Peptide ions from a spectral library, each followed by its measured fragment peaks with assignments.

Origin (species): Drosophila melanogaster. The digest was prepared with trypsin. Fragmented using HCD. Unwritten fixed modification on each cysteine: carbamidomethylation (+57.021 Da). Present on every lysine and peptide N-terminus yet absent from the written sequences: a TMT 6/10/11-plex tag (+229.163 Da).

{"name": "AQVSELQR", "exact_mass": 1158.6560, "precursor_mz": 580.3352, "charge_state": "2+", "mz_array": [110.072, 112.087, 115.087, 116.071, 120.081, 136.076, 147.113, 158.093, 159.077, 173.150, 175.119, 176.160, 186.154, 188.160, 199.108, 227.103, 230.170, 242.150, 248.181, 249.052, 257.161, 268.141, 273.212, 274.188, 286.151, 301.207, 371.158, 376.276, 414.292, 416.261, 429.267, 445.262, 500.340, 515.340, 528.335, 531.300, 548.272, 571.330, 600.319, 608.327, 615.368, 618.333, 645.342, 687.354, 705.364, 716.416, 726.401, 731.408, 744.409, 746.388, 757.449, 857.497, 859.469, 885.489, 886.492, 903.464, 930.506, 931.459, 984.515, 987.533, 1001.546, 1002.542, 1004.553, 1005.549], "intensity_array": [372, 146, 123, 178, 105, 394, 94, 266, 58, 64, 912, 74, 91, 77, 79, 161, 999, 64, 68, 114, 63, 59, 189, 264, 80, 397, 68, 122, 111, 115, 237, 174, 70, 144, 113, 60, 67, 61, 67, 63, 142, 75, 81, 120, 152, 122, 60, 57, 420, 68, 90, 107, 145, 64, 179, 62, 159, 61, 83, 85, 411, 597, 337, 384], "label": ["", "R-NH3 immonium", "", "", "", "", "", "y1-NH3", "", "", "y1", "", "", "", "", "", "cleaved tag", "", "", "", "", "", "a1", "", "y2-NH3", "b1", "", "", "", "y3", "b2", "", "a3", "", "b3", "", "", "prec-H2O²⁺", "", "", "b4", "", "", "", "", "a5", "b5-H2O", "y6", "b5", "", "", "b6", "y7", "", "", "", "", "", "", "", "", "", "", ""]}
Confidence: 0.99

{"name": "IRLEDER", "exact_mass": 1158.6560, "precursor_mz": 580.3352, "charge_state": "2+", "mz_array": [102.055, 112.087, 113.071, 115.087, 116.071, 154.061, 155.126, 157.108, 158.093, 158.136, 172.072, 173.150, 175.119, 176.160, 186.153, 188.160, 217.082, 225.171, 226.119, 227.103, 230.170, 241.130, 244.129, 245.077, 245.113, 252.098, 253.166, 269.124, 270.108, 286.151, 287.135, 301.975, 304.162, 315.259, 343.254, 360.281, 382.208, 384.152, 392.766, 419.188, 428.759, 454.334, 457.333, 482.329, 497.235, 499.356, 502.285, 514.262, 567.418, 595.413, 661.315, 696.461, 698.384, 701.393, 713.487, 724.456, 741.483, 758.508, 767.498, 784.525, 839.483, 856.510, 941.506, 944.516], "intensity_array": [52, 94, 17, 98, 124, 74, 22, 44, 128, 24, 44, 34, 609, 35, 19, 29, 25, 36, 47, 85, 360, 18, 25, 34, 27, 44, 29, 108, 24, 81, 130, 30, 999, 102, 111, 37, 20, 20, 17, 29, 30, 46, 114, 189, 37, 79, 21, 21, 51, 98, 32, 42, 30, 20, 78, 95, 116, 33, 35, 123, 133, 170, 19, 22], "label": ["E immonium", "R-NH3 immonium", "", "", "", "", "", "y1-H2O", "y1-NH3", "", "", "", "y1", "", "", "", "internal ED-CO", "", "", "", "cleaved tag", "", "", "internal ED", "", "", "", "", "", "y2-H2O", "y2-NH3", "", "y2", "a1", "b1", "", "", "", "", "y3", "b5²⁺", "", "", "b2-NH3", "", "b2", "", "internal RLED", "", "b3-NH3", "y5", "", "", "", "a4", "b4-NH3", "b4", "", "", "", "b5-NH3", "b5", "", ""]}
Confidence: 0.95

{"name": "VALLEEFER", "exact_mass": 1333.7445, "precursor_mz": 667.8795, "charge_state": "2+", "mz_array": [102.055, 112.087, 115.087, 116.071, 120.081, 143.118, 154.061, 157.134, 158.093, 159.092, 171.113, 175.119, 176.160, 185.129, 186.153, 188.160, 199.181, 215.139, 226.119, 227.103, 227.175, 230.170, 230.176, 231.113, 242.150, 243.134, 243.147, 246.157, 248.187, 249.123, 259.092, 269.125, 277.118, 284.197, 287.135, 298.213, 301.243, 304.162, 328.236, 329.238, 372.177, 372.281, 388.150, 400.275, 427.255, 434.203, 451.230, 485.365, 513.360, 580.272, 626.444, 709.315, 727.491, 755.487, 800.474, 822.400, 884.530, 935.483, 1006.521, 1105.589, 1176.628, 1177.625, 1179.635, 1180.635], "intensity_array": [154, 71, 50, 133, 457, 68, 64, 94, 178, 40, 77, 631, 53, 136, 48, 120, 53, 53, 61, 37, 55, 999, 60, 51, 59, 170, 52, 44, 57, 155, 117, 103, 106, 45, 94, 69, 268, 45, 43, 340, 106, 58, 55, 428, 37, 71, 177, 67, 510, 112, 270, 43, 45, 223, 40, 47, 96, 50, 101, 55, 86, 114, 39, 45], "label": ["E immonium", "R-NH3 immonium", "", "", "F immonium", "", "", "internal AL-CO", "y1-NH3", "", "", "y1", "", "internal AL", "", "", "internal LL-CO", "internal LE-CO", "", "", "internal LL", "cleaved tag", "", "", "", "internal LE", "", "", "", "internal EF-CO", "internal EE", "", "internal EF", "", "y2-NH3", "internal ALL", "a1", "y2", "", "b1", "internal LEE", "a2", "", "b2", "internal ALLE", "y3-NH3", "y3", "a3", "b3", "y4", "b4", "y5", "a5", "b5", "", "y6", "b6", "y7", "y8", "", "", "", "", ""]}
Confidence: 0.99

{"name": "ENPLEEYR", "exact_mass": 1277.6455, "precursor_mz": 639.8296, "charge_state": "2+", "mz_array": [102.055, 106.112, 106.114, 112.087, 115.087, 116.071, 120.081, 120.735, 136.076, 158.093, 173.150, 175.119, 176.160, 183.149, 188.160, 195.077, 206.093, 211.144, 212.103, 230.170, 230.177, 243.134, 244.093, 247.108, 259.093, 265.118, 280.166, 291.134, 307.176, 308.160, 315.130, 316.126, 319.137, 321.156, 325.186, 331.217, 338.182, 340.187, 359.212, 372.177, 376.276, 395.155, 428.235, 432.188, 437.203, 445.261, 454.230, 455.244, 456.230, 467.225, 469.229, 473.256, 570.309, 596.267, 655.398, 683.393, 723.175, 784.440, 806.405, 812.436, 903.418, 913.484, 920.447, 1121.524], "intensity_array": [121, 51, 46, 61, 101, 135, 37, 52, 588, 310, 56, 832, 39, 272, 170, 93, 194, 235, 84, 631, 72, 41, 68, 89, 86, 117, 56, 44, 45, 76, 69, 46, 36, 197, 72, 270, 623, 166, 380, 46, 39, 42, 65, 45, 68, 143, 61, 46, 60, 98, 127, 999, 210, 95, 179, 131, 45, 79, 154, 122, 63, 41, 120, 103], "label": ["E immonium", "", "", "R-NH3 immonium", "", "", "", "", "Y immonium", "y1-NH3", "", "y1", "", "internal PL-CO", "", "", "", "internal PL", "internal NP", "cleaved tag", "", "internal LE", "", "", "internal EE", "", "", "", "", "", "", "", "", "y2-NH3", "internal NPL", "a1", "y2", "internal PLE", "b1", "internal LEE", "", "", "", "", "", "a2", "internal NPLE", "b2-H2O", "b2-NH3", "y3", "internal PLEE", "b2", "b3", "y4", "a4", "b4", "", "a5", "y6", "b5", "y7-NH3", "", "y7", ""]}
Confidence: 0.99